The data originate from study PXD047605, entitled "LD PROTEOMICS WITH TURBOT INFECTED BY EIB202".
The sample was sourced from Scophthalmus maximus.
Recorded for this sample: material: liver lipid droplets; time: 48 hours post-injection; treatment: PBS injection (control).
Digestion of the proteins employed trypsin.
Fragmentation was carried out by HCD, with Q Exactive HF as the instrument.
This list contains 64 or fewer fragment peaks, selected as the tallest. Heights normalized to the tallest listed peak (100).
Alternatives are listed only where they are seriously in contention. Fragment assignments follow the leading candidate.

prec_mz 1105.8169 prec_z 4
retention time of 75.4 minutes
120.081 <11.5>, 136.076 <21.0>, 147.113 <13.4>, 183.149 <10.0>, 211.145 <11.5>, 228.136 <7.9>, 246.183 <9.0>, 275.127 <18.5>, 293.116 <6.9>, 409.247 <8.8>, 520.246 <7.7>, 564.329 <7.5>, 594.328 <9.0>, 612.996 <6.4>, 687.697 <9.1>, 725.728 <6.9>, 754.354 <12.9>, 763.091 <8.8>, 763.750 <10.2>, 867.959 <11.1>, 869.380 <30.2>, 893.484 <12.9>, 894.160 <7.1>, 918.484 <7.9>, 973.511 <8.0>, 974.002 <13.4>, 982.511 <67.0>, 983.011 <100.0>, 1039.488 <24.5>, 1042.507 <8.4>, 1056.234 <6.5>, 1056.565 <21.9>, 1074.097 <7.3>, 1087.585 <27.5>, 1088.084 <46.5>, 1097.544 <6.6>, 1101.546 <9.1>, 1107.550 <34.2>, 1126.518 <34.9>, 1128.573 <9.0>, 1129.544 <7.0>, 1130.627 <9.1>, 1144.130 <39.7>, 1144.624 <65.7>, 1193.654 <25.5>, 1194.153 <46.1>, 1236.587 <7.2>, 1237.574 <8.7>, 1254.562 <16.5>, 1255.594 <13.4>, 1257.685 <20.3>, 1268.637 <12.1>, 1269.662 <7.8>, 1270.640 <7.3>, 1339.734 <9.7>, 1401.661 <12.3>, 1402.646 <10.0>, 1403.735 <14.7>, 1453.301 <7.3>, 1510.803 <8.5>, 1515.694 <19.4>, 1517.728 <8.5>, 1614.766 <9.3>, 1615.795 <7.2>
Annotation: 147.113 (y_1+), 246.183 (y_2+), 409.247 (y_3+), 594.328 (y_6+), 754.354 (y_7+), 869.380 (y_8+), 1039.488 (y_10+), 520.246 (y_10++), 1126.518 (y_11+), 1254.562 (y_12+), 1401.661 (y_13+), 1515.694 (y_14+), 1614.766 (y_15+), 1268.637 (y_33+++), 275.127 (b_2+), 564.329 (b_10++), 867.959 (b_15++), 918.484 (b_16++), 982.511 (b_17++), 687.697 (b_18+++), 1087.585 (b_19++), 1144.130 (b_20++), 763.091 (b_20+++), 1193.654 (b_21++), 1257.685 (b_22++), 1403.735 (b_24++), 1453.301 (b_25++), 1056.234 (b_27+++), 1236.587 (y_12-H2O+), 1237.574 (y_12-NH3+), 973.511 (b_17-H2O++), 974.002 (b_17-NH3++), 1101.546 (prec-NH3++++), 183.149 (int PL-CO), 211.145 (int PL), 228.136 (int VQ), 293.116 (int YE), 120.081 (immonium F), 136.076 (immonium Y), 983.011 (b_17++ 13C), 1056.565 (b_27+++ 13C), 1088.084 (b_19++ 13C), 1144.624 (b_20++ 13C), 1194.153 (b_21++ 13C)
Candidates, best first:
- HHAISAQLLRPFTFDTQPLIVQYEVNFQSGIDC[Carbamidomethyl]GGAYVK [highly likely]
Modifications: carbamidomethylation on C33 | Calculated mass: 4419.2110 Da | Precursor mass error: +6.2 ppm | Explained intensity: 82% | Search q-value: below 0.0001 | Measured neutral mass: 4419.238 Da